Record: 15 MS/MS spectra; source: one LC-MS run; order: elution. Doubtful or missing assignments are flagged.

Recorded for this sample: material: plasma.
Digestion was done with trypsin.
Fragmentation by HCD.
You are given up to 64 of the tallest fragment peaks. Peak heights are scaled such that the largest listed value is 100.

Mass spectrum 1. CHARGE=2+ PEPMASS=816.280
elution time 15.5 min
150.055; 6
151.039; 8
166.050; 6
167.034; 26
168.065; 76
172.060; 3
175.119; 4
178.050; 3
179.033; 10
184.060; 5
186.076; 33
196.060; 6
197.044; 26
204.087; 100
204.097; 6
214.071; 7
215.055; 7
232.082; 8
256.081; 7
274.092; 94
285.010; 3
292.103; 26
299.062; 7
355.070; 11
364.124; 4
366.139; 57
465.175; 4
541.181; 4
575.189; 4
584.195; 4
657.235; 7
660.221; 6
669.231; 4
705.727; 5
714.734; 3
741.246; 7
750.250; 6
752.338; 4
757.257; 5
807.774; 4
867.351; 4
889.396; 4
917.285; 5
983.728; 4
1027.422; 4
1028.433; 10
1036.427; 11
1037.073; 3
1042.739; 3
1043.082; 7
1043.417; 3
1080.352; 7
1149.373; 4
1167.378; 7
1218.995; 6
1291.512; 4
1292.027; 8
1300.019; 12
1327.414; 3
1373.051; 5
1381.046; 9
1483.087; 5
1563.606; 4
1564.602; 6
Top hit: C[Carbamidomethyl]DQHTDC[Carbamidomethyl]YSC[Carbamidomethyl]TAN (confidence 90%)
Mods: carbamidomethylation on C1, carbamidomethylation on C7 and carbamidomethylation on C10; Backbone bonds with an ion: 8 of 12; Order not shown by the fragments: C1-H4, T5-D6
Peak identities: 741.246 [b12-H2O^2+], 1080.352 [b8], 1167.378 [b9], 204.097 [y2], 750.250 [b12^2+], 917.285 [b7], 705.727 [b11-H2O^2+], 757.257 [b6], 807.774 [prec-NH3^2+], 575.189 [b9-H2O^2+], 584.195 [b9^2+], 541.181 [b4], 1149.373 [b9-H2O], 465.175 [y4], 714.734 [b11^2+], 1327.414 [b10]

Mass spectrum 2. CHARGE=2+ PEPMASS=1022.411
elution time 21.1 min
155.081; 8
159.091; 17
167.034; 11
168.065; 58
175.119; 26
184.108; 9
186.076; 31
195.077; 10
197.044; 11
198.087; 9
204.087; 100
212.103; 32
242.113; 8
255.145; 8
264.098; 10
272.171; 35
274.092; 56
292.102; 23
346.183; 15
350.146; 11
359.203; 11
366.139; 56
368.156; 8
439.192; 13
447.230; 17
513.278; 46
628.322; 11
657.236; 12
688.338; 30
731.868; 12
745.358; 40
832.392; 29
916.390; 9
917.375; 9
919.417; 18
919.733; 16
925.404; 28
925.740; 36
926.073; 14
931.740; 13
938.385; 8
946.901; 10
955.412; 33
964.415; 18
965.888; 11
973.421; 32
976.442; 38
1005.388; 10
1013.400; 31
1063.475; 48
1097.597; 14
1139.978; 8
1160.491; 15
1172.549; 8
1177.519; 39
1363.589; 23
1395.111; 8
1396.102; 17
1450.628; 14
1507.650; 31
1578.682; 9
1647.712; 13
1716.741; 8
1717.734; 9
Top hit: NPSS[Phospho]AGSWNSGSSGPGSTGNR (confidence 70%); else NPS[Phospho]SAGSWNSGSSGPGSTGNR (confidence 25%)
The doubt is over which residue is modified.
Peak identities (top candidate): 1063.475 [y12], 745.358 [y8], 1177.519 [y13], 976.442 [y11], 212.103 [b2], 973.421 [prec-H3PO4^2+], 1013.400 [prec-H2O^2+], 1507.650 [y16], 688.338 [y7], 832.392 [y9], 175.119 [y1], 1363.589 [y14], 919.417 [y10], 159.091 [imm. W], 447.230 [y4], 346.183 [y3], 1160.491 [y13-NH3], 1450.628 [y15], 439.192 [b5-H3PO4], 1647.712 [y18-H3PO4], 195.077 [b2-NH3], 184.108 [a2], 1578.682 [y17], 242.113 [SGP internal], 155.081 [GP internal], 368.156 [b4-H3PO4]

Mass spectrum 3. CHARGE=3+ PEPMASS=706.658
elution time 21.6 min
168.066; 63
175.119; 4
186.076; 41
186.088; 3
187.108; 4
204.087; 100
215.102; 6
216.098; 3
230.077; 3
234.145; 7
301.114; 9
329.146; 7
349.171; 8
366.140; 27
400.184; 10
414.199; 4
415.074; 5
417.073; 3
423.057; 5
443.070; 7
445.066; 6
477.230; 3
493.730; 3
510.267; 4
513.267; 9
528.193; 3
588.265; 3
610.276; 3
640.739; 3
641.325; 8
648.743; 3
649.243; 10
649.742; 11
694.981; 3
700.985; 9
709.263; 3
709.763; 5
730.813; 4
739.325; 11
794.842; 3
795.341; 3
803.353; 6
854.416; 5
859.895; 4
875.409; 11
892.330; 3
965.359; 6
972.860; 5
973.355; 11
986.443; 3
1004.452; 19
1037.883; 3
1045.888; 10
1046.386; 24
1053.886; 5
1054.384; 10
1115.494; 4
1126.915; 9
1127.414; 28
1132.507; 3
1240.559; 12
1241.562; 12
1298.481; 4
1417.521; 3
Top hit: VDNALQSGNSQESVTE[Dehydrated]QDSK (confidence 45%); else VDNALQSGNSQES[Dehydrated]VTEQDSK (confidence 25%); else VDNALQSGNSQESVT[Dehydrated]EQDSK (confidence 15%); else something unlisted (confidence 15%)
The doubt is over which residue is modified.
Peak identities (top candidate): 1004.452 [y9], 739.325 [y14^2+], 875.409 [y8], 400.184 [b4], 513.267 [b5], 301.114 [DNA internal], 700.985 [prec-NH3^3+], 641.325 [b6], 349.171 [y3], 234.145 [y2], 329.146 [b3], 803.353 [y15^2+], 215.102 [b2], 730.813 [y14-NH3^2+], 859.895 [y16^2+], 187.108 [a2], 1115.494 [y10-NH3], 414.199 [DNAL internal], 795.341 [y15-NH3^2+ isotope], 1132.507 [y10], 610.276 [y11^2+], 794.842 [y15-NH3^2+], 477.230 [y4], 493.730 [y9-H2O^2+], 588.265 [y5]

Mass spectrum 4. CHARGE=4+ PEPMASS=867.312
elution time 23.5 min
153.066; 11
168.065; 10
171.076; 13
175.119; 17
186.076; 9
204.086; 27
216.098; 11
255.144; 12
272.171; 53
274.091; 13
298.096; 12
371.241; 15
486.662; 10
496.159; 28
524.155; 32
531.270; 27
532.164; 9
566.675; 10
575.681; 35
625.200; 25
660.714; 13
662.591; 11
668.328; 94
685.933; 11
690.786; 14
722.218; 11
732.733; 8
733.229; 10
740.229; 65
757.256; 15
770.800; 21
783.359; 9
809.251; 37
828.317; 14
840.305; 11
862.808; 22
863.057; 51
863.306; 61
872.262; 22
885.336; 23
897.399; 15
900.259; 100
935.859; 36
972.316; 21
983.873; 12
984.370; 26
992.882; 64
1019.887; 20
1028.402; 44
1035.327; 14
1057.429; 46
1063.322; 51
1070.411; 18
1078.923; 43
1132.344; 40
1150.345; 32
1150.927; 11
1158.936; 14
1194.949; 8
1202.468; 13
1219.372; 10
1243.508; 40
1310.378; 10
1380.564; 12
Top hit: C[Pyro-carbamidomethyl]DQHTDC[Carbamidomethyl]YSC[Carbamidomethyl]TANTNDC[Carbamidomethyl]HWC[Carbamidomethyl]NDHC[Carbamidomethyl]VPR (confidence 70%); else something unlisted (confidence 30%)
Peak identities: 900.259 [b7], 668.328 [y5], 740.229 [b6], 992.882 [y15^2+], 863.306 [prec-NH3^4+ isotope], 272.171 [y2], 863.057 [prec-NH3^4+], 1063.322 [b8], 1057.429 [y8], 1028.402 [y16^2+], 1078.923 [y17^2+], 1132.344 [b9-H2O], 1243.508 [y9], 935.859 [y14^2+], 575.681 [b9^2+], 524.155 [b4], 1150.345 [b9], 496.159 [a4], 531.270 [y4], 984.370 [y15-NH3^2+], 625.200 [b5], 885.336 [y13^2+], 862.808 [prec-H2O^4+], 872.262 [a7], 770.800 [y11^2+], 1019.887 [y16-NH3^2+], 1070.411 [y17-NH3^2+], 175.119 [y1], 897.399 [y7], 371.241 [y3], 1158.936 [y18^2+], 1035.327 [b17-NH3^2+], 690.786 [y10^2+], 828.317 [y12^2+], 1380.564 [y10], 255.144 [y2-NH3], 983.873 [y15-H2O^2+], 298.096 [C[Carbamidomethyl]H internal], 722.218 [b6-H2O], 685.933 [y16^3+], 216.098 [NT internal], 1310.378 [b10], 733.229 [b12-NH3^2+], 566.675 [b9-H2O^2+], 783.359 [y6], 532.164 [b8^2+], 732.733 [b12-H2O^2+]

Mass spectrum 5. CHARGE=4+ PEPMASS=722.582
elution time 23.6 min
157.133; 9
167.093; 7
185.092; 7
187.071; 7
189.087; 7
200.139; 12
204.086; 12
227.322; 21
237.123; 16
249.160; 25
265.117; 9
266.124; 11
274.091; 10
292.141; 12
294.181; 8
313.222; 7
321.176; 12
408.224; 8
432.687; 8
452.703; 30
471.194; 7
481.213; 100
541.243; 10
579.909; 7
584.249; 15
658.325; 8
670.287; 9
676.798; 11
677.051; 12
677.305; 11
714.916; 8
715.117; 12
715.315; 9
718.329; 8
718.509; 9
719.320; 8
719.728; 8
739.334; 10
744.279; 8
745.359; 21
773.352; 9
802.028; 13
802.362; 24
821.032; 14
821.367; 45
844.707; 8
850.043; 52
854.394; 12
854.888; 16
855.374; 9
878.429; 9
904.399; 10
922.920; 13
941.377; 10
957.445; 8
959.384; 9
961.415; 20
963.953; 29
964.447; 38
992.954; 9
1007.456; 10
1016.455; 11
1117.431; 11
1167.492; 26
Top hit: LAKTYETTLEKC[Carbamidomethyl]C[Carbamidomethyl]AAADPH[Carbamidomethyl]EC[Carbamidomethyl]YAK (confidence 35%); else something unlisted (confidence 65%)
Peak identities: 481.213 [y7^2+], 964.447 [b17^2+ isotope], 963.953 [b17^2+], 961.415 [y7], 200.139 [y2-H2O], 541.243 [y4], 670.287 [y5], 157.133 [a2], 718.329 [prec-NH3^4+], 432.687 [y6^2+], 744.279 [PH[Carbamidomethyl]EC[Carbamidomethyl]Y internal], 313.222 [b3], 579.909 [y14^3+]

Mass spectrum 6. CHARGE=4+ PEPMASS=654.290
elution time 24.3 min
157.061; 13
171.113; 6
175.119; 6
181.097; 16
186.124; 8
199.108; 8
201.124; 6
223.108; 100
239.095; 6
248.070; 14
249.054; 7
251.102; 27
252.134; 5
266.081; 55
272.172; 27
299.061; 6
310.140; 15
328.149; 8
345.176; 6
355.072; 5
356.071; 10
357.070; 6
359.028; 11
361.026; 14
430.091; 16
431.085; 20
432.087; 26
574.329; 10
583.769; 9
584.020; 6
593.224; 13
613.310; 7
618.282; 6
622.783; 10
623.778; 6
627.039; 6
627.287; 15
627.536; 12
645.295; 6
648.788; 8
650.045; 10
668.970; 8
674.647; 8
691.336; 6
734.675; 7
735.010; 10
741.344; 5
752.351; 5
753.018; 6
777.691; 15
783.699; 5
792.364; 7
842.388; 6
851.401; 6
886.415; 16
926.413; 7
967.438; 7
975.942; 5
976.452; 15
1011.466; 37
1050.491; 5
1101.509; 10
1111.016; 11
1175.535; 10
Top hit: SYSC[Carbamidomethyl]QVTH[Carbamidomethyl]EGSTVEKTVAPTEC[Carbamidomethyl]S (confidence 15%); else SYSC[Carbamidomethyl]QVTHEGSTVEK[Carbamidomethyl]TVAPTEC[Carbamidomethyl]S (confidence 10%); else SYSC[Carbamidomethyl]QVTHE[Carbamidomethyl]GSTVEKTVAPTEC[Carbamidomethyl]S (confidence 5%); else SYSC[Carbamidomethyl]QVTHEGSTVE[Carbamidomethyl]KTVAPTEC[Carbamidomethyl]S (confidence 5%); else something unlisted (confidence 65%)
The doubt is over which residue is modified.
Peak identities (top candidate): 223.108 [a2], 266.081 [y2], 1011.466 [b18^2+], 251.102 [b2], 181.097 [PT-H2O internal], 310.140 [a3], 248.070 [y2-H2O], 593.224 [y5], 1101.509 [b20-H2O^2+], 674.647 [b18^3+], 328.149 [PTE internal], 199.108 [PT internal], 926.413 [b16^2+], 967.438 [b17-NH3^2+], 171.113 [VA internal], 201.124 [VT internal], 345.176 [GSTV internal], 975.942 [b17^2+], 783.699 [b21^3+], 1050.491 [y19-NH3^2+]

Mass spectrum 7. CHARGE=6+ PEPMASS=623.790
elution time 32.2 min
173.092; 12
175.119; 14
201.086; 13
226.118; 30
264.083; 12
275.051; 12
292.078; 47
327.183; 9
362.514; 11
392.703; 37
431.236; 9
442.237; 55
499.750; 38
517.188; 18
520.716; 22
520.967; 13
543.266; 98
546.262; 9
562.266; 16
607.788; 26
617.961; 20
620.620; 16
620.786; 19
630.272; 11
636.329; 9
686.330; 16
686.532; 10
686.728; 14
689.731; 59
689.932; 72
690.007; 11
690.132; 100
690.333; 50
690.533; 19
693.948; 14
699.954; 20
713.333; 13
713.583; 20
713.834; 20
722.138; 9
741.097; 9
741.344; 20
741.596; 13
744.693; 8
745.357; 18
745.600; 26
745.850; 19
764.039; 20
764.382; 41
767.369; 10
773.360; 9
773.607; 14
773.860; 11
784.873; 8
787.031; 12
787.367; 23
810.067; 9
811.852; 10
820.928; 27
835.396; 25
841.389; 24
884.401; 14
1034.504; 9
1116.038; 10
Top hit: DHSHGPPLPQGPPPLLPMSC[Carbamidomethyl]SSC[Carbamidomethyl]QHATFGTN[Deamidated]GAQR (confidence 85%); else something unlisted (confidence 15%)
Mods: carbamidomethylation on C20, carbamidomethylation on C23 and deamidation on N31; Backbone bonds with an ion: 8 of 34; Order not shown by the fragments: D1-L8, P9-G11, P12-L15, P17-C20, S21-T30, G32-Q34
Peak identities: 764.382 [b15^2+], 820.928 [b16^2+], 841.389 [b8], 699.954 [y19^3+], 620.786 [prec-H2O^6+], 562.266 [b11^2+], 175.119 [y1], 811.852 [y15^2+], 431.236 [y4], 546.262 [y5]

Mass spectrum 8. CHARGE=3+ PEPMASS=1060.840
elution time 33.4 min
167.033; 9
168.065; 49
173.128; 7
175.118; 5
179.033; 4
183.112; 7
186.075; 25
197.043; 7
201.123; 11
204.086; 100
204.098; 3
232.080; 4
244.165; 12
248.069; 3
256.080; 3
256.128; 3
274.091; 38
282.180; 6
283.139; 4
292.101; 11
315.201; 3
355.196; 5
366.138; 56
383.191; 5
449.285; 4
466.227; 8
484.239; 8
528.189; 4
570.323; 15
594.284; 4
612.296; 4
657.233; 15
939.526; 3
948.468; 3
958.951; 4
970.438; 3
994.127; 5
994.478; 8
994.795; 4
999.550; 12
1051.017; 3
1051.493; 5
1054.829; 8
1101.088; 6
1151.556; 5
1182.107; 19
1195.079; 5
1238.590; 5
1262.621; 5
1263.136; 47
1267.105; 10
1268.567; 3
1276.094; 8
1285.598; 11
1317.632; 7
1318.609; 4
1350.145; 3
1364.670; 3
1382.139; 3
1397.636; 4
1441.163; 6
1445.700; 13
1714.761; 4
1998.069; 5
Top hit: VTISC[Carbamidomethyl]SGSSSNIGSNYVYW[Oxidation]YQQLPGTAPK (confidence 35%); else something unlisted (confidence 65%)
Peak identities: 570.323 [y6], 244.165 [y2], 201.123 [b2], 1267.105 [y23^2+], 994.478 [y17^2+], 1054.829 [prec-H2O^3+], 183.112 [b2-H2O], 173.128 [a2], 1195.079 [y21^2+], 1151.556 [y20^2+], 994.127 [y27^3+], 1238.590 [y22^2+], 939.526 [y9], 315.201 [y3], 1051.017 [y18^2+]

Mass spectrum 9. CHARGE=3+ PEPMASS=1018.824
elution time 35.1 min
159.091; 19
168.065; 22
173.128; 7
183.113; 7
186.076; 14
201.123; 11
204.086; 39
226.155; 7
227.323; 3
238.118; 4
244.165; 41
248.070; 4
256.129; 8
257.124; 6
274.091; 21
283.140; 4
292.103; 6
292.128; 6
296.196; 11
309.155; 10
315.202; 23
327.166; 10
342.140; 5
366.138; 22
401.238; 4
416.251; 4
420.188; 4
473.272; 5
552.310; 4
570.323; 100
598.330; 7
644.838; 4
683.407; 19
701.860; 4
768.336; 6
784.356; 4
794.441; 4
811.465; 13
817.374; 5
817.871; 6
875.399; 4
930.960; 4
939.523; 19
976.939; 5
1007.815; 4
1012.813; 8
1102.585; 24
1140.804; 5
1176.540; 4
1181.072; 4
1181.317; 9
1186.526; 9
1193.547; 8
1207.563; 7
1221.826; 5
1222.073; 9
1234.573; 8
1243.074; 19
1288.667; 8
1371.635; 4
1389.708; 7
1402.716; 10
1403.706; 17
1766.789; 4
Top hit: VTISC[Carbamidomethyl]SGSSSNIGSN[Deamidated]TVNWYQQLPGTAPK (confidence 50%); else VTISC[Carbamidomethyl]SGSSSNIGSNTVN[Deamidated]WYQQLPGTAPK (confidence 25%); else VTISC[Carbamidomethyl]SGSSSNIGSNTVNWYQQLPGTAPK as its M+1 isotope (confidence 10%); else VTISC[Carbamidomethyl]SGSSSN[Deamidated]IGSNTVNWYQQLPGTAPK (confidence 10%)
Peak identities (top candidate): 570.323 [y6], 244.165 [y2], 1102.585 [y10], 315.202 [y3], 159.091 [imm. W], 939.523 [y9], 683.407 [y7], 811.465 [y8], 201.123 [b2], 296.196 [b3-H2O], 327.166 [PGTA internal], 1402.716 [y12], 1193.547 [b12], 1288.667 [y11], 256.129 [PGT internal], 1012.813 [prec-H2O^3+], 173.128 [a2], 183.113 [b2-H2O], 226.155 [y2-H2O], 257.124 [QQ internal], 292.128 [YQ internal], 473.272 [y5], 248.070 [SC[Carbamidomethyl] internal], 420.188 [YQQ internal], 552.310 [y6-H2O], 644.838 [y11^2+], 401.238 [b4], 238.118 [PGT-H2O internal], 701.860 [y12^2+], 416.251 [y4], 794.441 [y8-NH3], 1766.789 [b18]

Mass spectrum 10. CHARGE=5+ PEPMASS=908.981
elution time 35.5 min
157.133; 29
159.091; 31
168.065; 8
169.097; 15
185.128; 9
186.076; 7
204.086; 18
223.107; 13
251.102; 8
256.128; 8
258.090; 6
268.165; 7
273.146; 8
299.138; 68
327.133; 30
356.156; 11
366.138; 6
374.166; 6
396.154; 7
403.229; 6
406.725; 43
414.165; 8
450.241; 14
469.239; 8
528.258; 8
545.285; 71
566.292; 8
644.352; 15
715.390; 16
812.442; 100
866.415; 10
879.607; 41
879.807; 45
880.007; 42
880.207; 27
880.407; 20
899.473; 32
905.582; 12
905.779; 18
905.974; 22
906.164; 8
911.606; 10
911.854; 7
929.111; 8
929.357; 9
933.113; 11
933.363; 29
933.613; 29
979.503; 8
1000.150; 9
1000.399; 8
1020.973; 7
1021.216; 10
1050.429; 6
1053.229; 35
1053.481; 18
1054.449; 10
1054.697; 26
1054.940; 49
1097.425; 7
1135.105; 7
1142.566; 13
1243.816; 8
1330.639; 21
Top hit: YYSYYC[Carbamidomethyl]DEHFETPSGSYWDHIH[Carbamidomethyl]C[Carbamidomethyl]TQDGWSPAVPC[Carbamidomethyl]LR (confidence 10%); else YYSYYC[Carbamidomethyl]DEH[Carbamidomethyl]FETPSGSYWDHIHC[Carbamidomethyl]TQDGWSPAVPC[Carbamidomethyl]LR (confidence 10%); else YYSYYC[Carbamidomethyl]DEHFETPSGSYWDH[Carbamidomethyl]IHC[Carbamidomethyl]TQDGWSPAVPC[Carbamidomethyl]LR (confidence 10%); else something unlisted (confidence 70%)
The doubt is over which residue is modified.
Peak identities (top candidate): 812.442 [y7], 545.285 [y4], 299.138 [a2], 406.725 [y7^2+], 899.473 [y8], 159.091 [imm. W], 327.133 [b2], 715.390 [y6], 644.352 [y5], 450.241 [y8^2+], 1142.566 [y10], 1243.816 [b29^3+], 256.128 [SPA internal], 528.258 [y4-NH3], 414.165 [b3], 273.146 [y4^2+], 268.165 [PAV internal], 396.154 [b3-H2O]

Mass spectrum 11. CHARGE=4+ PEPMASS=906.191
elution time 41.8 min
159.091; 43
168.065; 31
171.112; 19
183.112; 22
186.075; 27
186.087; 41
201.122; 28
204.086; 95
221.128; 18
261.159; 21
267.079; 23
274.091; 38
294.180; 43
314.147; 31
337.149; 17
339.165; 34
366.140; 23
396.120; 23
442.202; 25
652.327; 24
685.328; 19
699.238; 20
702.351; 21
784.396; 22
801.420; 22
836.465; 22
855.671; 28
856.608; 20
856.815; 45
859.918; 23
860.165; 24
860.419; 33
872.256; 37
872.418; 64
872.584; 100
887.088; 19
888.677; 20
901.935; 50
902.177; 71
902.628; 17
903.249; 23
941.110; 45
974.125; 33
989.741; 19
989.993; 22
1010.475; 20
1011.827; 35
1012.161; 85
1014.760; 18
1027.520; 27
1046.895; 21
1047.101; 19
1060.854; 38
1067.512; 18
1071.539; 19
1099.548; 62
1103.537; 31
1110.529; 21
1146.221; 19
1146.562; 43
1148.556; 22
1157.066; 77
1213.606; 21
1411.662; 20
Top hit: ANQQFLVYCEIDGSGNGWTVFQKRLDGSVDFK (confidence 90%)
Mods: none; Backbone bonds with an ion: 12 of 31; Order not shown by the fragments: A1-N2, Y8-E10, G13-S14, G15-D26, G27-D30, F31-K32
Peak identities: 1012.161 [y27^3+ isotope], 1157.066 [y21^2+], 1099.548 [y20^2+], 901.935 [prec-NH3^4+], 941.110 [y25^3+], 1146.562 [y30^3+ isotope], 159.091 [imm. W], 294.180 [y2], 186.087 [b2], 1060.854 [y28^3+], 1011.827 [y27^3+], 860.419 [y30^4+ 2nd isotope], 974.125 [y26^3+], 1103.537 [y29^3+], 314.147 [b3], 1027.520 [y18^2+], 442.202 [b4], 860.165 [y30^4+ isotope], 652.327 [y6], 859.918 [y30^4+], 396.120 [YCE internal], 801.420 [b7], 784.396 [b7-NH3], 1148.556 [y21-NH3^2+], 1213.606 [y22^2+], 702.351 [b6], 1146.221 [y30^3+], 685.328 [b6-NH3]

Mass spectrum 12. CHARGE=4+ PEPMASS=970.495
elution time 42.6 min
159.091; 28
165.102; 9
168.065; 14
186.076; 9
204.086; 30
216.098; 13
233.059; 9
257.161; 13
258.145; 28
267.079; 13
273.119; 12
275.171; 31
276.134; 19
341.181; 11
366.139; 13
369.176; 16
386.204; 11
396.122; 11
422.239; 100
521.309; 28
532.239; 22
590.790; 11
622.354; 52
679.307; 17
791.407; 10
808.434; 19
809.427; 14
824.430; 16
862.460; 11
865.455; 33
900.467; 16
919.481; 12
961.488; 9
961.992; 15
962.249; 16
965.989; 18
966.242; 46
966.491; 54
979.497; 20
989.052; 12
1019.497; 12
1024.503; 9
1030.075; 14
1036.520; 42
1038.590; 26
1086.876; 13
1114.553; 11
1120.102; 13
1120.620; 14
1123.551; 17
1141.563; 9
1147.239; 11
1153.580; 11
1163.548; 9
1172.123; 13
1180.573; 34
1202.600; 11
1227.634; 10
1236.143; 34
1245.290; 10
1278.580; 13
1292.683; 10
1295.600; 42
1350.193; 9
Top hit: QSGLYFIKPLKANQQFLVYCEIDGSGNGWTVFQK (confidence 99%)
Mods: none; Backbone bonds with an ion: 17 of 33; Order not shown by the fragments: Q1-S2, Y5-L17, Y19-E21, Q33-K34
Peak identities: 422.239 [y3], 966.491 [prec-NH3^4+ isotope], 622.354 [y5], 966.242 [prec-NH3^4+], 1036.520 [y9], 1295.600 [y12], 1236.143 [b21^2+], 1180.573 [y11], 865.455 [y7], 275.171 [y2], 521.309 [y4], 258.145 [y2-NH3], 159.091 [imm. W], 1038.590 [b18^2+], 532.239 [b5-NH3], 979.497 [y8], 808.434 [y6], 276.134 [QF internal], 965.989 [prec-H2O^4+], 1123.551 [y10], 679.307 [b6-NH3], 824.430 [b21^3+], 369.176 [b4-NH3], 900.467 [b23^3+], 1030.075 [b18-NH3^2+], 216.098 [b2], 257.161 [y2-H2O], 267.079 [YC internal], 1278.580 [y12-NH3], 989.052 [b17^2+], 919.481 [b24^3+], 1019.497 [y9-NH3], 273.119 [b3], 396.122 [YCE internal], 590.790 [y11^2+], 386.204 [b4], 1292.683 [b22^2+], 1227.634 [b21-NH3^2+], 791.407 [b7-H2O], 1163.548 [y11-NH3], 233.059 [CE internal], 961.488 [y8-H2O], 1350.193 [b23^2+]

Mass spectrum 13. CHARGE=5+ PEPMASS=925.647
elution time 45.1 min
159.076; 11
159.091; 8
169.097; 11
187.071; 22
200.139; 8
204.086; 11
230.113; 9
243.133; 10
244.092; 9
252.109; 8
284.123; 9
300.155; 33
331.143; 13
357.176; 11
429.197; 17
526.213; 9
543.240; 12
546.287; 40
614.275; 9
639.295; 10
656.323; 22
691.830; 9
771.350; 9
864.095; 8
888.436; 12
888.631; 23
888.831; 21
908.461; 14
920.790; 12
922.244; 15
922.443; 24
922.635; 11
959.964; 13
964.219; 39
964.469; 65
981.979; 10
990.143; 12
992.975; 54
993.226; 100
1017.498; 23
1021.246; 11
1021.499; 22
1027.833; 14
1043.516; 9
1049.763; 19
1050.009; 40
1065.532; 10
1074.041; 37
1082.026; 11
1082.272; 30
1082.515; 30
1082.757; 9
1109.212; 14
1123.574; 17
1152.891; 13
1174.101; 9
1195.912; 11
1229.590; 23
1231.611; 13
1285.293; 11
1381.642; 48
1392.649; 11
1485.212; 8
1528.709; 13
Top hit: DALENIDPATQMMILNCIYFKGSWVNKFPVEMTHNHNFR (confidence 90%)
Mods: none; Backbone bonds with an ion: 13 of 38; Order not shown by the fragments: D1-A2, P8-Q11, N16-K27, P29-R39
Peak identities: 1381.642 [y11], 300.155 [b3], 922.443 [prec-NH3^5+ isotope], 888.631 [y37^5+ isotope], 1229.590 [y20-NH3^2+], 656.323 [b6], 187.071 [b2], 888.831 [y37^5+ 2nd isotope], 429.197 [b4], 922.244 [prec-NH3^5+], 1027.833 [y25^3+], 1109.212 [y27^3+], 331.143 [LNC internal], 1528.709 [y12], 1152.891 [y28^3+], 990.143 [y24^3+], 543.240 [b5], 888.436 [y37^5+], 922.635 [prec-NH3^5+ 2nd isotope], 159.076 [a2], 357.176 [LEN internal], 1285.293 [y32^3+], 639.295 [b6-NH3], 1065.532 [y26^3+], 526.213 [b5-NH3], 771.350 [b7], 284.123 [DPA internal], 159.091 [imm. W]

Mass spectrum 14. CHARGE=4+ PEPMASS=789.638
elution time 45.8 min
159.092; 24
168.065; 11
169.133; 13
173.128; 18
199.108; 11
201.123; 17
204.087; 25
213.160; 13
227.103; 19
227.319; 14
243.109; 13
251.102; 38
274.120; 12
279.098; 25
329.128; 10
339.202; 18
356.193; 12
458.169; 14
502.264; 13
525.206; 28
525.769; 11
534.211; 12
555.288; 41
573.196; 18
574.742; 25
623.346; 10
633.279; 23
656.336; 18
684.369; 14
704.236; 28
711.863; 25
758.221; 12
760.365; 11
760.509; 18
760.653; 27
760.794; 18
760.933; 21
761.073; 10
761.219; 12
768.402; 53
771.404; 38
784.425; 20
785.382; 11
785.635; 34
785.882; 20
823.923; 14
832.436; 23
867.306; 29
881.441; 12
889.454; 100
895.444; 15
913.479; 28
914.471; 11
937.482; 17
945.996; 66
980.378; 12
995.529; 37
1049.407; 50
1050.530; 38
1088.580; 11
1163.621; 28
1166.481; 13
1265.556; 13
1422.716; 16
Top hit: MPC[Carbamidomethyl]AEDYLSVVLNQLC[Carbamidomethyl]VLHEKTPVSD[Dehydrated]R (confidence 70%); else MPC[Carbamidomethyl]AEDYLSVVLNQLC[Carbamidomethyl]VLHEKTPVS[Dehydrated]DR (confidence 15%)
The doubt is over which residue is modified.
Peak identities (top candidate): 889.454 [y15^2+], 945.996 [y16^2+], 768.402 [y13^2+], 1049.407 [b9-H2O], 555.288 [y5], 251.102 [DY-CO internal], 1050.530 [y9], 995.529 [y17^2+], 785.635 [prec-NH3^4+ isotope], 867.306 [b7], 1163.621 [y10], 913.479 [y8], 704.236 [b6], 711.863 [y12^2+], 279.098 [DY internal], 832.436 [y14^2+], 785.882 [prec-NH3^4+ 2nd isotope], 784.425 [y7], 173.128 [LS-CO internal], 573.196 [PC[Carbamidomethyl]AED internal], 656.336 [y6], 201.123 [LS internal], 937.482 [y16-NH3^2+], 1422.716 [y12], 823.923 [y14-NH3^2+], 458.169 [PC[Carbamidomethyl]AE internal], 213.160 [VL internal], 1166.481 [b10], 243.109 [NQ internal], 1265.556 [b11], 980.378 [b8], 356.193 [LNQ internal], 274.120 [LC[Carbamidomethyl] internal], 1088.580 [y19^2+], 785.382 [prec-NH3^4+], 199.108 [TP internal], 525.769 [y9^2+], 329.128 [PC[Carbamidomethyl]A internal]

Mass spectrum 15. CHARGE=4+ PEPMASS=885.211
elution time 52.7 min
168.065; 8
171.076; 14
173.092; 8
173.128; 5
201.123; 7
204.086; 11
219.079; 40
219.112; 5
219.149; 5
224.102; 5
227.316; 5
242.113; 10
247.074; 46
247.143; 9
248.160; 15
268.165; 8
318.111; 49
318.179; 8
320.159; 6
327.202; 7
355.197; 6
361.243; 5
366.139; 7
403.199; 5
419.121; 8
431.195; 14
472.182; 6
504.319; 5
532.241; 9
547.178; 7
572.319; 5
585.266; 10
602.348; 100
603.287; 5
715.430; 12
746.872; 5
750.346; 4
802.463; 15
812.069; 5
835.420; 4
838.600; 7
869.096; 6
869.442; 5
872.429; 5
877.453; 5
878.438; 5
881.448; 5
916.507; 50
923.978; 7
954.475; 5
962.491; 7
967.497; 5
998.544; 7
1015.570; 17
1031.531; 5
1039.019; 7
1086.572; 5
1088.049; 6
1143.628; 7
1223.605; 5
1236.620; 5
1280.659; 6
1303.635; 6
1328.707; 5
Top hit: DM[Oxidation]ALTAFVLISLQEAKDIC[Carbamidomethyl]EEQVNSLPGSITK as its M+1 isotope (confidence 85%); else something unlisted (confidence 15%)
Mods: oxidation on M2 and carbamidomethylation on C19; Backbone bonds with an ion: 9 of 31; Order not shown by the fragments: D1-I10, S11-E21, P27-S29, T31-K32
Peak identities: 602.348 [y6], 916.507 [y9], 1015.570 [y10], 802.463 [y8], 248.160 [y2], 715.430 [y7], 242.113 [PGS internal], 268.165 [LPG internal], 419.121 [C[Carbamidomethyl]EE internal], 318.179 [AFV internal], 547.178 [C[Carbamidomethyl]EEQ internal], 998.544 [y10-NH3], 1143.628 [y11], 355.197 [SLPG internal], 320.159 [TAF internal], 224.102 [PGS-H2O internal], 361.243 [y3], 572.319 [y11^2+], 1223.605 [y22^2+]